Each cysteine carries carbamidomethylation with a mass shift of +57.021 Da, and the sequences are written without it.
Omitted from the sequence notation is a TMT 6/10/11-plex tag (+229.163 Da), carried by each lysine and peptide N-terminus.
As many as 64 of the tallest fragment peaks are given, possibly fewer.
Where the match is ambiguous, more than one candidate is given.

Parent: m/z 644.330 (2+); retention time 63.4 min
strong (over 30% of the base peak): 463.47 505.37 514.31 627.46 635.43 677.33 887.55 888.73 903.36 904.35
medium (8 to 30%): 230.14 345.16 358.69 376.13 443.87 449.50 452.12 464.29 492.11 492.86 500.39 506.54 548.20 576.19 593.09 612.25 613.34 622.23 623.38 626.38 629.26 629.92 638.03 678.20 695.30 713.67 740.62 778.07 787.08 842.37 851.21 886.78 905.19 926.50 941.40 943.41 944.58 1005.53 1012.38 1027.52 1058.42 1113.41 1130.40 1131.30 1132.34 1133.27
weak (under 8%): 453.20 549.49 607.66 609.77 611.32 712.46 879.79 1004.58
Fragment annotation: y5 (548.20); y6 (695.30); y7 (842.37); y8 (943.41); b1 (345.16); b3 (593.09); b6 (941.40); b7 (1012.38); b8 (1113.41); y8-H2O++ (463.47); a4 (712.46); precursor-H2O++ (635.43); y8 iso1 (944.58)
Top hit: DTFFSNATR - 0.99
Molecular formula: C54[13C]4H87N14[15N]O18
Calculated monoisotopic mass: 1286.6458 Da
Explained intensity: 22%
Order taken from the database: S5-N6

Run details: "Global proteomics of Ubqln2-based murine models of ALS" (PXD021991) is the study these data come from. The study covers Homo sapiens and Mus musculus. Recorded for this sample: material: hippocampus; tmt channels: Ubqln2 knockout and wild type littermates mixed; method: TMT10-plex SPS-MS3, Orbitrap Fusion; fraction: 8. Digestion was done with trypsin. The technique used to fragment the peptides was CID. The fragment scans are low resolution (about ±0.5 m/z).